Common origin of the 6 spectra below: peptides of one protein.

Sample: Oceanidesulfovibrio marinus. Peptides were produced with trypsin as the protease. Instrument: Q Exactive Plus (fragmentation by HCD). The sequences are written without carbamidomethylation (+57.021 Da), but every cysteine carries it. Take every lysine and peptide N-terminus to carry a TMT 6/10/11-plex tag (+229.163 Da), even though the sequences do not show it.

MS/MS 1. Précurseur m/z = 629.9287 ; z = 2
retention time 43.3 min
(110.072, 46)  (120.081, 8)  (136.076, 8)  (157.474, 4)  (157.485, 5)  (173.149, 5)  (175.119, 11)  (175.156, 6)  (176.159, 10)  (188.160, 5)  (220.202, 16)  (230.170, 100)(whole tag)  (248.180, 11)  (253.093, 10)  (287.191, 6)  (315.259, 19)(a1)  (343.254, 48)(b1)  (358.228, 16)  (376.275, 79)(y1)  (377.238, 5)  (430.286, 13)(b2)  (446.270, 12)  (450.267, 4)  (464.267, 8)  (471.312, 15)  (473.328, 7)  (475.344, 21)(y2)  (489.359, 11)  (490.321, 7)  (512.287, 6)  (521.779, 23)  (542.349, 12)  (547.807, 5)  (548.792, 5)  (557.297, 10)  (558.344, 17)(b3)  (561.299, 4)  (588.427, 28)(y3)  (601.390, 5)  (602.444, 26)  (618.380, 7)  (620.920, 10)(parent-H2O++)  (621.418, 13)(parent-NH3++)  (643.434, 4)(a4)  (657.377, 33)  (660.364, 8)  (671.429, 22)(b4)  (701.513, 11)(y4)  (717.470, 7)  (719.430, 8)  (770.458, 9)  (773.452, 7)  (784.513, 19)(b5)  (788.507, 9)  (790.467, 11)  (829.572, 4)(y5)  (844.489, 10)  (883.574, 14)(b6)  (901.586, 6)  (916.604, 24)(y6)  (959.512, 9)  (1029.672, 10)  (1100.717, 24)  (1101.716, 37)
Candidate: LSQILVK - secure
Looks chimeric with: GAIADLIK (2+), giving b2 (358.228); b3 (471.312); y2 (489.359); b4 (542.349); y3 (602.444); b5 (657.377); y4 (717.470); b6 (770.458); y5 (788.507); y6 (901.586)

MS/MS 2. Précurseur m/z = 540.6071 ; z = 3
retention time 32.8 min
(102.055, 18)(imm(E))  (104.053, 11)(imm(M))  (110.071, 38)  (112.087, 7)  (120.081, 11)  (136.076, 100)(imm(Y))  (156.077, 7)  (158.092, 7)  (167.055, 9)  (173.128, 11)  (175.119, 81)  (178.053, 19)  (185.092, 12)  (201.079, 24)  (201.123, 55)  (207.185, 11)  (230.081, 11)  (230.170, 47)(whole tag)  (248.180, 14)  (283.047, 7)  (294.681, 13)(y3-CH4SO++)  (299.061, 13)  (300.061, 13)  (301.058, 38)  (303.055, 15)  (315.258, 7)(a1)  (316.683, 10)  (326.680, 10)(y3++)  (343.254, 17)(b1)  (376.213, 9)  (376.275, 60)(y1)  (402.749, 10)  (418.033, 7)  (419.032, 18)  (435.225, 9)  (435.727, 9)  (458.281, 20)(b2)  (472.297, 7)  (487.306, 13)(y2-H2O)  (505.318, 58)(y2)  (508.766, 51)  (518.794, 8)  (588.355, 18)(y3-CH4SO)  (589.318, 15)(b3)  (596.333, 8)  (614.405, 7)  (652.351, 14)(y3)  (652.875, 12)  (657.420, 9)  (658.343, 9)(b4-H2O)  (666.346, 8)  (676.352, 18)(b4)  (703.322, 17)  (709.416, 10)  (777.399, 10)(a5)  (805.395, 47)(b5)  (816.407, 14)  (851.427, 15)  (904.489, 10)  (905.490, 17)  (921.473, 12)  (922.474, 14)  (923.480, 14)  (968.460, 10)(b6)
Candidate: LDMSEYM[Oxidation]EK - secure

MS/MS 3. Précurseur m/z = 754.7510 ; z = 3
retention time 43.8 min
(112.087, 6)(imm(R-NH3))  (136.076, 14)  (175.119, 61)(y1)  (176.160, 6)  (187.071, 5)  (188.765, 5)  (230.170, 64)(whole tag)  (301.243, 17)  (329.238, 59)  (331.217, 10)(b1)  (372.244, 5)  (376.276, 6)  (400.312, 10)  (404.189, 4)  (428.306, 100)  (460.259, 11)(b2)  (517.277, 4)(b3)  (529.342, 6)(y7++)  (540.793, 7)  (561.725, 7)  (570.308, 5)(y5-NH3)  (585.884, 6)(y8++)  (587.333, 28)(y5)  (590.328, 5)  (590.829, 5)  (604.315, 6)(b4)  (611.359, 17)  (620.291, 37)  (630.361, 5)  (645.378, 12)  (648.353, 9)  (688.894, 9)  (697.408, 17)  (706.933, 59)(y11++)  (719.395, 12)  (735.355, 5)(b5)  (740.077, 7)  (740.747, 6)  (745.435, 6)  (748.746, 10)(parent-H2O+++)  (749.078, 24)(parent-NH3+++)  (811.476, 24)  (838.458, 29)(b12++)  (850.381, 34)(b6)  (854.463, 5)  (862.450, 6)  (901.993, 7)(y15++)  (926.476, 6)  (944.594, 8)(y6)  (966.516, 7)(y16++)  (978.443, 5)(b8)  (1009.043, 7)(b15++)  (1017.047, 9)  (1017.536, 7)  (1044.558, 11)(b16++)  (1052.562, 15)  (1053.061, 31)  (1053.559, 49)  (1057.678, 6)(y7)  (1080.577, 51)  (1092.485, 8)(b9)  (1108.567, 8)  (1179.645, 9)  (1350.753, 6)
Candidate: TEGSMDAGNLLKPMLAR - secure

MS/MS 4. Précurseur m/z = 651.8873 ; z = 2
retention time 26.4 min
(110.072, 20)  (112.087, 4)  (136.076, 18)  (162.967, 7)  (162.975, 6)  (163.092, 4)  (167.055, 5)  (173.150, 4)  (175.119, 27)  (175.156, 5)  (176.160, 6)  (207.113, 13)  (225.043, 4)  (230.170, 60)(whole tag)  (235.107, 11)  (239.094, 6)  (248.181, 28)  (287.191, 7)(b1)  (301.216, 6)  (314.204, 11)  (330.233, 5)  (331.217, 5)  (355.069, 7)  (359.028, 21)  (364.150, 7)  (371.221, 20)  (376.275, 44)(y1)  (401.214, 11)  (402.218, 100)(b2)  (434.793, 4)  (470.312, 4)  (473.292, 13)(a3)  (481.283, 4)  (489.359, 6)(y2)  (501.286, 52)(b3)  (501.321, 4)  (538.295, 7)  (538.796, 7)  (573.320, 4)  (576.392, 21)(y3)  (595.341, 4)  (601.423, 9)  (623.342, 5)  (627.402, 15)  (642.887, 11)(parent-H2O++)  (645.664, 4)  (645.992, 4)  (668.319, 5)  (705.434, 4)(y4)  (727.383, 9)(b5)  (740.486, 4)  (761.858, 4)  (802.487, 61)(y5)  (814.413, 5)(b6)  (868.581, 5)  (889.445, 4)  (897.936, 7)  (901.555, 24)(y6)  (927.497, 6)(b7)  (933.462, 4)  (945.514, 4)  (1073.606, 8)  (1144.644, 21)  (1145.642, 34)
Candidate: GDVPESLK - secure

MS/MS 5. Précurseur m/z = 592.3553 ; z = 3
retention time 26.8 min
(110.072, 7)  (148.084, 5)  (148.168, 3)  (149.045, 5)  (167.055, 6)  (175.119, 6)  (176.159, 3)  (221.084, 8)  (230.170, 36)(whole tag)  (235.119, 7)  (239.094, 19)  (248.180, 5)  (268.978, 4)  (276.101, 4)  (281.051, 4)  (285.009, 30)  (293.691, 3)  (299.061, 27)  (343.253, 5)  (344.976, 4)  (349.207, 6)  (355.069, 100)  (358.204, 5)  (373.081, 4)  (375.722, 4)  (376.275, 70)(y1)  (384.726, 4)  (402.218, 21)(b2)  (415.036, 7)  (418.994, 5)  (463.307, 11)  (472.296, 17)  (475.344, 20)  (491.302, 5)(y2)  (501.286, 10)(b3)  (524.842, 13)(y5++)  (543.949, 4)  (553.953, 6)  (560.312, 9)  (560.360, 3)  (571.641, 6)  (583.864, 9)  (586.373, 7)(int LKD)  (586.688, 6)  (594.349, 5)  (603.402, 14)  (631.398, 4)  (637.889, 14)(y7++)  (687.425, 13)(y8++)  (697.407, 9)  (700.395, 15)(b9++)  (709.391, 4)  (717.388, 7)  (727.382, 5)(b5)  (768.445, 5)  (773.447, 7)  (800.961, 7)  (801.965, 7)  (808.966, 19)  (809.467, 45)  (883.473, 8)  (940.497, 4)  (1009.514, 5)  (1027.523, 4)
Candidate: GDVPESLKDK - secure
Looks chimeric with: LEPQADGSM[Oxidation]QVK (3+), giving b2 (472.296); y2 (475.344); y3 (603.402); b4 (697.407); b5 (768.445); b6 (883.473); b7 (940.497); y7 (1009.514); b8 (1027.523)

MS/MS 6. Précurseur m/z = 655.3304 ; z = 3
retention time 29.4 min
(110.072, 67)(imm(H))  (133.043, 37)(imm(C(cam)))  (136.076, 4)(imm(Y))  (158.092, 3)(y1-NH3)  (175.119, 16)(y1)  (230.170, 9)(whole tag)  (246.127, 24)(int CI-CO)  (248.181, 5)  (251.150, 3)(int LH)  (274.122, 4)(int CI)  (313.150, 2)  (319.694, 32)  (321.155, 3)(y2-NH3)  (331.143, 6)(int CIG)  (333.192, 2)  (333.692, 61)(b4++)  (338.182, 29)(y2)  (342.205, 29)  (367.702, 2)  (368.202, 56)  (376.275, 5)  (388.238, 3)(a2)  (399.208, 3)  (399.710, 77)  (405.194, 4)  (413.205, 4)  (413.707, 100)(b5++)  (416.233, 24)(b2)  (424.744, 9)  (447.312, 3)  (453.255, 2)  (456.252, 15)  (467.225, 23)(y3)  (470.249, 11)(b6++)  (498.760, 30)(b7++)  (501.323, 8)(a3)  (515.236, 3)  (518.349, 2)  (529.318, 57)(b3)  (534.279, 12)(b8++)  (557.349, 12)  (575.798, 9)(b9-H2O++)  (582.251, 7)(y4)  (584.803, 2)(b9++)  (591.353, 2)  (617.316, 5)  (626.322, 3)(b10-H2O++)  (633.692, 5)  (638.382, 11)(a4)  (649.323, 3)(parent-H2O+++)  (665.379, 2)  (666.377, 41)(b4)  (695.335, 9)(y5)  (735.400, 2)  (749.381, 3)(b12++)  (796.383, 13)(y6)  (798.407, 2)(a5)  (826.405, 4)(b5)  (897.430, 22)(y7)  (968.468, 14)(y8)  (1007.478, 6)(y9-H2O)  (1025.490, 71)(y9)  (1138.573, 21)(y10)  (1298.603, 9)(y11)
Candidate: GELHCIGATTLDEYR - secure

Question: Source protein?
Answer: Chaperone protein ClpB (clpB, A0ABX6NDD3).

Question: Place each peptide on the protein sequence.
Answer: LSQILVK (90-96), GDVPESLK (231-238), GDVPESLKDK (231-240), TEGSMDAGNLLKPMLAR (294-310), GELHCIGATTLDEYR (311-325), LDMSEYMEK (644-652).

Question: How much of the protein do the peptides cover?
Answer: Sequence coverage is 7% (58 of 884 residues).